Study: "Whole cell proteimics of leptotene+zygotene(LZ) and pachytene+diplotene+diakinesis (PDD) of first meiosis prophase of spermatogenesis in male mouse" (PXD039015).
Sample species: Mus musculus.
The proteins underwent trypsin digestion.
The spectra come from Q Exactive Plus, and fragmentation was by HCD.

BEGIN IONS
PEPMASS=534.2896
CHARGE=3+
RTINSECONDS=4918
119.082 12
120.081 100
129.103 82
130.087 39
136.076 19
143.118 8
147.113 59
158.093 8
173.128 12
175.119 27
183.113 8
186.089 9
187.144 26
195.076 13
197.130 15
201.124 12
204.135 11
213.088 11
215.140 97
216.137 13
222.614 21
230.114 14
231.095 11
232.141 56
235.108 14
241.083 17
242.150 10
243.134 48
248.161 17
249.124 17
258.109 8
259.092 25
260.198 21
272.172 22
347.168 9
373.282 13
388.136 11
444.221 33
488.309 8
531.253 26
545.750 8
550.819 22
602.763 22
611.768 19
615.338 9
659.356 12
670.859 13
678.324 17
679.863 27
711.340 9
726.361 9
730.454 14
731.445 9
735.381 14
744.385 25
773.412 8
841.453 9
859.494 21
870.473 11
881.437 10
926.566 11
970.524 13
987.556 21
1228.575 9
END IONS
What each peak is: a(2)+ (215.14), y(1)-H2O+ (129.10), y(1)+ (147.11), b(2)+ (243.13), y(1)-NH3+ (130.09), y(11)++ (679.86), y(3)++ (187.14), y(12)++ (744.39), y(9)++ (550.82), y(2)+ (260.20), y(8)+ (987.56), y(7)+ (859.49), y(12)-H2O++ (735.38), y(6)+ (730.45), y(3)+ (373.28), y(11)-H2O++ (670.86), y(8)-NH3+ (970.52), internal EEE (388.14), b(10)+ (1228.58), y(10)++ (615.34), y(4)+ (488.31)
Interpretation: LEEEIQENKDLIK
Certainty: 99%
Could also be: none
Molecular formula: C69H117N17O26
Theoretical neutral mass: 1599.8356 Da
Precursor mass error: +7.1 ppm
Share of listed intensity explained: 45%
Measured neutral mass: 1599.847 Da